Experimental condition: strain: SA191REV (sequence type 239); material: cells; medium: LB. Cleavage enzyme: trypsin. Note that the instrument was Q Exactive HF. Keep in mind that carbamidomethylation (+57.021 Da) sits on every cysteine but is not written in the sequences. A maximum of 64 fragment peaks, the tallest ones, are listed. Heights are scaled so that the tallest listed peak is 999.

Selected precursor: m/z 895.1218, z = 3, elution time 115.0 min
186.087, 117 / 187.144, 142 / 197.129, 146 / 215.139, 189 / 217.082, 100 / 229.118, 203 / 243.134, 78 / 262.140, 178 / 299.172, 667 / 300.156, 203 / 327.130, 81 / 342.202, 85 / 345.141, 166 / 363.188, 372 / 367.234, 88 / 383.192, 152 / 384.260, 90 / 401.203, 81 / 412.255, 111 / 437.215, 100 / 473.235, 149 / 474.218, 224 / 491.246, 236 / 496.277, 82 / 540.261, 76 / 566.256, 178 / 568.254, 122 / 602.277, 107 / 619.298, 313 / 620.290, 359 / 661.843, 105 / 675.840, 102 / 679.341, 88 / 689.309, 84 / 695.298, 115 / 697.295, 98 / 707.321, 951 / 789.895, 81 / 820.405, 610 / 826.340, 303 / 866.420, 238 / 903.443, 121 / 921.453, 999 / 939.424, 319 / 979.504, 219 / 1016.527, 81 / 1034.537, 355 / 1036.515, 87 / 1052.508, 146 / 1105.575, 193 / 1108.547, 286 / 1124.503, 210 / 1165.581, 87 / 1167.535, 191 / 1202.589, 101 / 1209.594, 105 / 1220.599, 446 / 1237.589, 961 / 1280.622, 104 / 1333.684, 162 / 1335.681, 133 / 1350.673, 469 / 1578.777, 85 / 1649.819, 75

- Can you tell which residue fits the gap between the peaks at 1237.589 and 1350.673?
  Delta = 113.084; match: leucine or isoleucine (L/I) (residue mass 113.084).

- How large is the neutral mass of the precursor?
  The value is 2682.344 Da, the product of (m/z − 1.00728) and 3.

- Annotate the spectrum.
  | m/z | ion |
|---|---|
| 186.087 | int GQ |
| 187.144 | int LT-CO |
| 197.129 | int LT-H2O |
| 215.139 | int LT |
| 217.082 | int SE |
| 229.118 | int ID |
| 243.134 | int LE |
| 262.140 | y2 |
| 299.172 | b3 |
| 300.156 | int IDA |
| 327.130 | int SEQ-H2O |
| 342.202 | int IID |
| 345.141 | int SEQ |
| 363.188 | y3 |
| 384.260 | a4 |
| 401.203 | int DALT |
| 412.255 | b4 |
| 437.215 | int EGHL |
| 473.235 | y4-H2O |
| 474.218 | y4-NH3 |
| 491.246 | y4 |
| 602.277 | y5-H2O |
| 619.298 | b11++ |
| 620.290 | y5 |
| 675.840 | b12++ |
| 689.309 | y6-H2O |
| 707.321 | y6 |
| 789.895 | b14++ |
| 820.405 | y7 |
| 866.420 | b8 |
| 903.443 | y8-H2O |
| 921.453 | y8 |
| 979.504 | b9 |
| 1016.527 | y9-H2O |
| 1034.537 | y9 |
| 1105.575 | y10 |
| 1108.547 | b10 |
| 1202.589 | y11-H2O |
| 1209.594 | a11 |
| 1220.599 | y11 |
| 1237.589 | b11 |
| 1333.684 | y12 |
| 1350.673 | b12 |
| 1578.777 | b14 |
| 1649.819 | b15 |

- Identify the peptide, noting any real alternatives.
  LGQIMEGHLEEIIDALTLSEQTDK (confidence 0.99)